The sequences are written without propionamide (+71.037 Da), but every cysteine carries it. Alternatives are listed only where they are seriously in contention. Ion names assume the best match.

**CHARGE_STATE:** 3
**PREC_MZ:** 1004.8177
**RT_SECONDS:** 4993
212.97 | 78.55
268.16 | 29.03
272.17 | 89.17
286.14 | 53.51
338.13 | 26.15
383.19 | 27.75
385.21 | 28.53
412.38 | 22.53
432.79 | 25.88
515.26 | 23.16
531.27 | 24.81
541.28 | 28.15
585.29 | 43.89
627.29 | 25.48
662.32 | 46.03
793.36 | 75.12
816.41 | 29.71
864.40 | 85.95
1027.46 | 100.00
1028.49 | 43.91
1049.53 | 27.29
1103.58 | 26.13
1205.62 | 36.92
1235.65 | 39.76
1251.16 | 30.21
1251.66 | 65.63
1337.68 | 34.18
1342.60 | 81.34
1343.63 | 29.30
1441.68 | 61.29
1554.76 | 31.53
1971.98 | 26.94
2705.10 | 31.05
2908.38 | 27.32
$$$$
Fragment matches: 272.17 is y2 +PR, 662.32 is y5 +NFE, 793.36 is y6 +M, 864.40 is y7 +A, 1027.46 is y8 +Y, 1342.60 is y11 +SDL, 1441.68 is y12 +V, 1554.76 is y13 +I, 286.14 is b3 +DVA, 385.21 is b4 +V, 585.29 is b6 +AE
ID: DVAVAELSQQGCSVIVSDLYAMNFEPR (confidence 0.90)
Elemental formula: C130H206N34O44S2
Mass error: -1.9 ppm
Share of listed intensity explained: 48%
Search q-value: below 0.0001
Protein: Ribosyldihydronicotinamide dehydrogenase [quinone] (NQO2, Q3SZT2)
Location: 24-50
Protein's organism: Bos taurus

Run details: The sample is from Bos taurus. The digesting enzyme was trypsin. These spectra were measured on Q Exactive HF.